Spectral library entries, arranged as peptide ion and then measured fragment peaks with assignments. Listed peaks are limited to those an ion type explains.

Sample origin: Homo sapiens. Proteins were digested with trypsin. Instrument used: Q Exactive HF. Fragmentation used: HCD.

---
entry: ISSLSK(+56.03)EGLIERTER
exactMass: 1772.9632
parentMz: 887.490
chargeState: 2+
mz_values: [1599.87,1571.87,1556.84,1373.74,1356.72,1269.68,1102.59,1085.56,973.55,956.52,899.49,878.49,858.46,830.95,803.44,801.44,787.43,786.41,743.92,687.37,673.32,643.86,561.31,544.29,487.28,405.21,304.16,288.16,272.16,270.15,254.15,201.12,183.11,175.12,173.13]
intensity_values: [318,99,59,69,259,183,86,284,330,367,72,1000,84,134,71,80,194,162,82,97,178,72,292,97,373,178,58,94,68,300,82,120,57,892,84]
assignment: ["b(14)","a(14)","y(13)-NH3","y(11)","y(11)-NH3","y(10)-NH3","y(9)","y(9)-NH3","y(8)","y(8)-NH3","y(7)-NH3","precursor-H2O(2+)","b(8)","y(14)(2+)","y(6)","b(7)","y(13)(2+)","y(6)-NH3","y(12)(2+)","y(11)(2+)","y(5)-NH3","y(10)(2+)","y(4)","y(4)-NH3","y(8)(2+)","y(3)","y(2)","b(3)","SK(+56.03) internal","b(3)-H2O","SK(+56.03)-H2O internal","b(2)","b(2)-H2O","y(1)","a(2)"]
How sure: strong

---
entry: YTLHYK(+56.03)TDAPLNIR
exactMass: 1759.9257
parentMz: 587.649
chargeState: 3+
mz_values: [1246.67,1149.57,1083.62,1078.53,963.50,899.50,862.44,798.45,692.38,683.42,678.33,612.38,595.36,539.76,515.34,515.26,487.27,473.25,402.25,352.20,348.19,325.19,306.70,301.13,288.20,286.18,265.12,251.15,237.12,217.08,175.12,136.08]
intensity_values: [63,38,40,153,44,115,103,178,65,291,79,1000,53,94,251,85,54,46,180,49,48,70,321,41,43,120,53,50,123,46,185,455]
assignment: ["y(10)","b(9)","y(9)","b(8)","b(7)","y(8)","b(6)","y(7)","y(11)(2+)","y(6)","b(5)","y(5)","y(5)-NH3","b(8)(2+)","y(4)","b(4)","a(4)","b(7)-H2O(2+)","y(3)","TLH internal","YK(+56.03) internal","PLN internal","y(5)(2+)","HY internal","y(2)","K(+56.03)T internal","b(2)","LH internal","a(2)","TD internal","y(1)","imm Y"]
How sure: strong